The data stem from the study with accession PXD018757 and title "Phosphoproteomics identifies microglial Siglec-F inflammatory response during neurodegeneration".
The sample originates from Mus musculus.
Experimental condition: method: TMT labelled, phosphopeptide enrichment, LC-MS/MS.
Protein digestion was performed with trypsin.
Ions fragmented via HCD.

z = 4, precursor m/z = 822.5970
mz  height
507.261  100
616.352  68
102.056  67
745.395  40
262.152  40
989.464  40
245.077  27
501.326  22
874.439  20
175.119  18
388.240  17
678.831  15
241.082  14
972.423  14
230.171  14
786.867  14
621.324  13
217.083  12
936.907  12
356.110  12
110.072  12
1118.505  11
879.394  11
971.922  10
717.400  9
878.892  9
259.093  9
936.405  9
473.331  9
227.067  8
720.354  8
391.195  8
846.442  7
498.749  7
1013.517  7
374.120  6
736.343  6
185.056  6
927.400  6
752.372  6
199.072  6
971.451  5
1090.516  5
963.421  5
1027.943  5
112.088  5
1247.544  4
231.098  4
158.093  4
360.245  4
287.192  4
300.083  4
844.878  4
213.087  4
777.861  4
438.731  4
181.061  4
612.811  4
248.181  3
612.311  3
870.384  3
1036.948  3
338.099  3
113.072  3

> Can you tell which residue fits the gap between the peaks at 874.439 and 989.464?
Difference 115.025, in line with aspartate (D) (residue mass 115.027).

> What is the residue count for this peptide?
It has 26 residues.

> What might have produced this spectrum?
[TMT6plex]-GTLDEEDEEADS[Phospho]DTDDIDHRVTEESR
Match probability: 85%
Other contenders: [TMT6plex]-GTLDEEDEEADSDT[Phospho]DDIDHRVTEESR (confidence 10%)
The doubt is over which residue is modified.

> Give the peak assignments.
102.056: E immonium; 110.072: H immonium; 112.088: R-NH3 immonium; 158.093: y1-NH3+; 175.119: y1+; 199.072: int(DT-H2O); 213.087: int(TE-H2O); 217.083: int(DT); 227.067: int(DE-H2O); 230.171: whole tag; 231.098: int(TE); 241.082: int(EE-H2O); 245.077: int(DE); 259.093: int(EE); 262.152: y2+; 287.192: b1+; 356.110: int(DEE-H2O); 360.245: a2+; 374.120: int(DEE); 388.240: b2+; 391.195: y3+; 438.731: y7++; 473.331: a3+; 498.749: y8-NH3++; 501.326: b3+; 507.261: y8++; 612.311: y10-H2O++; 612.811: y10-H2O++ isotope; 616.352: b4+; 678.831: y11++; 717.400: a5+; 720.354: y6+; 736.343: y12++; 745.395: b5+; 777.861: y13-H2O++; 786.867: y13++; 846.442: a6+; 874.439: b6+; 878.892: y15-H3PO4++; 879.394: y15-H3PO4++ isotope; 936.405: y16-H3PO4++; 936.907: y16-H3PO4++ isotope; 971.451: b7-H2O+; 971.922: y17-H3PO4++; 972.423: y17-H3PO4++ isotope; 989.464: b7+; 1013.517: y8+; 1090.516: a8+; 1118.505: b8+; 1247.544: b9+

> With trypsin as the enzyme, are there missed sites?
Missed sites: 1, after R20.

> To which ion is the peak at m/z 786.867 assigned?
The identity of the m/z 786.867 peak is y13++: the last 13 residues (TDDIDHRVTEESR), charge 2+.

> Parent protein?
GPN-loop GTPase 1 (Gpn1, Q8VCE2), residues 327 to 352.